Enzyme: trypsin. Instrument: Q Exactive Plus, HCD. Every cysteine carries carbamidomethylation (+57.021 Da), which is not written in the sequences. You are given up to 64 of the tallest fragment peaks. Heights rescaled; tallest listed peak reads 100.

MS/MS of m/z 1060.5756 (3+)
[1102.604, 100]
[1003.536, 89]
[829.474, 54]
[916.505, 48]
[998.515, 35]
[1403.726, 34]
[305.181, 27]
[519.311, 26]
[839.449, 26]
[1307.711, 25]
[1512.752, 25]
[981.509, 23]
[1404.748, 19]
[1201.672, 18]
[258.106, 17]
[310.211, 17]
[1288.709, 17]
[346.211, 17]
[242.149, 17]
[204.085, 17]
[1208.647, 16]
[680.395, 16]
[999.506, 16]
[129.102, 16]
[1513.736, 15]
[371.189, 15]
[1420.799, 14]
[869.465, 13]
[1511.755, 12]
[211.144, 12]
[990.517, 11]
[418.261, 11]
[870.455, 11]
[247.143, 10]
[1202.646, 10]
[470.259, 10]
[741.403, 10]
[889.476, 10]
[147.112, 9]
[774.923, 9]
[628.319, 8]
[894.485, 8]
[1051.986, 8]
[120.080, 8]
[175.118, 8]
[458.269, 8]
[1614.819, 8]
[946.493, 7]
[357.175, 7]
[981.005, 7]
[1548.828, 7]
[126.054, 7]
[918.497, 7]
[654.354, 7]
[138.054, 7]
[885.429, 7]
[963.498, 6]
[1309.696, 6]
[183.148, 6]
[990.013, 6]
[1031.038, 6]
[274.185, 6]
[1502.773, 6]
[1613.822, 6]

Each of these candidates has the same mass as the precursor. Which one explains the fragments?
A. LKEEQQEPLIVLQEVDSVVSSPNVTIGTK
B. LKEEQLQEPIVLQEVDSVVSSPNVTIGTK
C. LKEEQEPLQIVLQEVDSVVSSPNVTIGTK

B; LKEEQLQEPIVLQEVDSVVSSPNVTIGTK. The b and y ion matches total 21 for A, 23 for B and 20 for C.

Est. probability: 0.99
Ion assignments: y_1-H2O = 129.102, y_1 = 147.112, internal-PI-CO = 183.148, internal-PI = 211.144, internal-QL = 242.149, internal-EQ = 258.106, y_3 = 305.181, internal-PIV = 310.211, internal-QEV = 357.175, internal-EQL = 371.189, y_4 = 418.261, internal-VLQE = 470.259, y_5 = 519.311, b_5 = 628.319, b_11++ = 654.354, internal-PIVLQE = 680.395, b_6 = 741.403, b_13++ = 774.923, y_8 = 829.474, b_14++ = 839.449, b_7 = 869.465, y_9 = 916.505, b_16++ = 946.493, b_17-H2O++ = 981.005, b_17-NH3++ = 981.509, b_17++ = 990.013, b_17++ 13C = 990.517, b_8 = 998.515, y_10 = 1003.536, b_18-NH3++ = 1031.038, y_11 = 1102.604, y_12 = 1201.672, b_10 = 1208.647, y_13 = 1288.709, b_11 = 1307.711, y_14 = 1403.726, b_12 = 1420.799, y_16-H2O = 1613.822, y_16-NH3 = 1614.819